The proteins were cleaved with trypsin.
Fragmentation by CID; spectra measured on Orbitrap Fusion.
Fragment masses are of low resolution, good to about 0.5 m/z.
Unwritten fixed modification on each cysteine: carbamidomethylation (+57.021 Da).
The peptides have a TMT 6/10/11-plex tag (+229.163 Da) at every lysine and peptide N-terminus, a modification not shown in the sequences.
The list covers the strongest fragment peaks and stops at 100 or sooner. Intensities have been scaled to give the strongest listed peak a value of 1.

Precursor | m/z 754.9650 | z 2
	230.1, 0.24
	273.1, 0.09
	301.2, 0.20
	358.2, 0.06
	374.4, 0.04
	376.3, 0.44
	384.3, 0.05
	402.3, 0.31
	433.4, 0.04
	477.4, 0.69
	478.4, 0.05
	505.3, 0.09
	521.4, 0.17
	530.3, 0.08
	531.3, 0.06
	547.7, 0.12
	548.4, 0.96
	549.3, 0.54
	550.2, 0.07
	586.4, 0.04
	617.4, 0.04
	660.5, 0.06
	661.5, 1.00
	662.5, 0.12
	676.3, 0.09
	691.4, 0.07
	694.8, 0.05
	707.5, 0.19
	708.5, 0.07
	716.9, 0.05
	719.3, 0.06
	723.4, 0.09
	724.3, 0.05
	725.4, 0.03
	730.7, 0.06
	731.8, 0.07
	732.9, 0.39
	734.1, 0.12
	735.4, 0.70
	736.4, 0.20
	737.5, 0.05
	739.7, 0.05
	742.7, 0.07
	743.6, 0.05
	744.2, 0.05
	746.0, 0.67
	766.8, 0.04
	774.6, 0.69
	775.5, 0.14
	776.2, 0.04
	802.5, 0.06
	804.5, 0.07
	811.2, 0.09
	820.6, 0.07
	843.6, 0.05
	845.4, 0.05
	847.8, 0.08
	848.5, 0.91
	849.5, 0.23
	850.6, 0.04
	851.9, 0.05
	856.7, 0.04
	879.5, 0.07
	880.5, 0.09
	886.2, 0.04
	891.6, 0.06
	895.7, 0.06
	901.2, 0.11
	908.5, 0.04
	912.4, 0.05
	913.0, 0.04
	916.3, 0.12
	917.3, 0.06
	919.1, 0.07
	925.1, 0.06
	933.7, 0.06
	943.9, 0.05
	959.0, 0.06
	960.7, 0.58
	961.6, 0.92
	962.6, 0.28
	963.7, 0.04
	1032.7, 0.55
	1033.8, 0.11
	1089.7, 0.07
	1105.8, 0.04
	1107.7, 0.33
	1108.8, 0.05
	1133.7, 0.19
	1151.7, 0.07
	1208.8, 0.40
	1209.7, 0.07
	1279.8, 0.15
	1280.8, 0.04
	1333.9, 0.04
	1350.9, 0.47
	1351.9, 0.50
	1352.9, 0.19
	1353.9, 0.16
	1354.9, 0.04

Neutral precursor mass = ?
A neutral mass of 1507.915 Da follows from (m/z − 1.00728) × 2.

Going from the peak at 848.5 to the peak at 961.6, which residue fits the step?
The gap comes to 113.1. The residue that fits is leucine or isoleucine (L/I), residue mass 113.1.

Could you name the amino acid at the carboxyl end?
The residue is lysine (K).

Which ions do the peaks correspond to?
y1 (376.3); y2 (477.4); y3 (548.4); y4 (661.5); y5 (774.6); y6 (960.7); y7 (1107.7); y8 (1208.8); b1 (301.2); b2 (402.3); b4 (735.4); b5 (848.5); b6 (961.6); b7 (1032.7); b8 (1133.7); y3-H2O (530.3); y7-H2O (1089.7); b2-H2O (384.3); a1 (273.1); a2 (374.4); a3 (521.4); a4 (707.5); a6 (933.7); precursor-H2O^2 (746.0); y2 iso1 (478.4); y4 iso1 (662.5); b4 iso1 (736.4); y5 iso1 (775.5); b5 iso1 (849.5); b6 iso1 (962.6); b7 iso1 (1033.8); y7 iso1 (1108.8); y8 iso1 (1209.7)

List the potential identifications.
ATFWLLATK, 99%

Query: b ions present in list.
b1, b2, b4, b5, b6, b7 and b8.

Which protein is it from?
S-adenosylmethionine-dependent nucleotide dehydratase RSAD2 (RSAD2, Q8WXG1), residues 37 to 45.

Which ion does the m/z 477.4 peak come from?
The annotation at m/z 477.4 is y2, which stands for the last 2 residues (TK), charge 1+.